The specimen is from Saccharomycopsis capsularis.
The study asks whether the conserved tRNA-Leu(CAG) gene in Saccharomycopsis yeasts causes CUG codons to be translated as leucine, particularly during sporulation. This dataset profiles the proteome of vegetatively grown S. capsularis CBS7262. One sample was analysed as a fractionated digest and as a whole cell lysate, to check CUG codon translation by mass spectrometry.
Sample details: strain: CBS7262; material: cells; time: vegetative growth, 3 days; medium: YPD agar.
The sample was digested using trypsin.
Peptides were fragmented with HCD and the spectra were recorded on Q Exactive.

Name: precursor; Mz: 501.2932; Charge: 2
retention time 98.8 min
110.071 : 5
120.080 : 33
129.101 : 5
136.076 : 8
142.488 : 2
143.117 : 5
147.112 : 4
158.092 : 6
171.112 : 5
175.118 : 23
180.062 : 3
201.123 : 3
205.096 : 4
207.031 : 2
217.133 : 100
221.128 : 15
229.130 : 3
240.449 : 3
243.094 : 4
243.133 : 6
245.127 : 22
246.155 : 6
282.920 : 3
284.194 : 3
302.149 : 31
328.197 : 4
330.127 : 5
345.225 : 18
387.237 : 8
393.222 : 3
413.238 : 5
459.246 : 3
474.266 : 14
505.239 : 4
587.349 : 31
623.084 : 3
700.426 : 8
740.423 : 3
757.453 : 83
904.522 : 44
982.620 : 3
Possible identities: {"PFGILEVAR": "fairly high, 90%", "PFGLLEVAR": "very low, 5%"}
PTMs: none | Formula: C47H76N12O12 | Calculated mass: 1000.5706 Da | Explained intensity: 84% | Backbone bonds with an ion: 8 of 8 | Measured neutral mass: 1000.572 Da
Fragment matches (top candidate): 120.080 = imm F, 143.117 = internal-GI-CO, 158.092 = y1-NH3+, 171.112 = internal-GI, 175.118 = y1+, 205.096 = internal-FG, 217.133 = a2+, 229.130 = y2-NH3+, 243.133 = internal-LE, 245.127 = b2+, 246.155 = y2+, 284.194 = internal-GIL, 302.149 = b3+, 328.197 = y3-NH3+, 345.225 = y3+, 413.238 = internal-GILE, 474.266 = y4+, 587.349 = y5+, 700.426 = y6+, 740.423 = y7-NH3+, 757.453 = y7+, 904.522 = y8+